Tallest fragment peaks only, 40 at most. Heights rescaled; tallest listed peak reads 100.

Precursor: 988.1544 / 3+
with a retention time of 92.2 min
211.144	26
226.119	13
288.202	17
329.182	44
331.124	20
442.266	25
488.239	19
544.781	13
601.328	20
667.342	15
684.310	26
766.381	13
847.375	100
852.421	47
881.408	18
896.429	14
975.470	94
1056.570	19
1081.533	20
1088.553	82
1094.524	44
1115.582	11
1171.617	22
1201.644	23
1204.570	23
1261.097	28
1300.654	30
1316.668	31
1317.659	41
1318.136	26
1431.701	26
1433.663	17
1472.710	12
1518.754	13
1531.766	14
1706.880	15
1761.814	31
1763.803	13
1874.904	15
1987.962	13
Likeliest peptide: SLQLLMDRVDEMSQDIIKYNTYMR
ID confidence: secure, 99%
Also possible: nothing close
Chemical formula: C127H208N34O41S3
Intensity explained: 77%
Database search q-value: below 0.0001
Protein's organism: Mus musculus
Observed mass: 2961.441 Da
Residues the ladder does not order: S1-Q3, M6-D7, R8-V9, N20-R24
Annotated peaks:
* 847.38 = y6
* 975.47 = y7
* 1088.55 = y8
* 329.18 = b3
* 1317.66 = y21 2+
* 1316.67 = y10
* 1761.81 = b15
* 1300.65 = b11
* 1261.10 = y20 2+
* 684.31 = y5
* 1431.70 = b12
* 442.27 = b4
* 1204.57 = y19 2+
* 1201.64 = y9
* 1171.62 = b10
* 1081.53 = y17 2+
* 601.33 = y9 2+
* 331.12 = SQD internal
* 488.24 = y7 2+
* 1056.57 = b9
* 881.41 = b15 2+
* 1874.90 = b16
* 1531.77 = y12
* 896.43 = y14 2+
* 544.78 = y8 2+
* 1518.75 = b13
* 766.38 = y12 2+
* 1987.96 = b17

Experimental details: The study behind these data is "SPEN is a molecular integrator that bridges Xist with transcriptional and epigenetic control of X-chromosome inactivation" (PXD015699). The sample was prepared from Mus musculus. Proteins were digested with trypsin. Fragmentation: HCD; instrument: Q Exactive HF-X.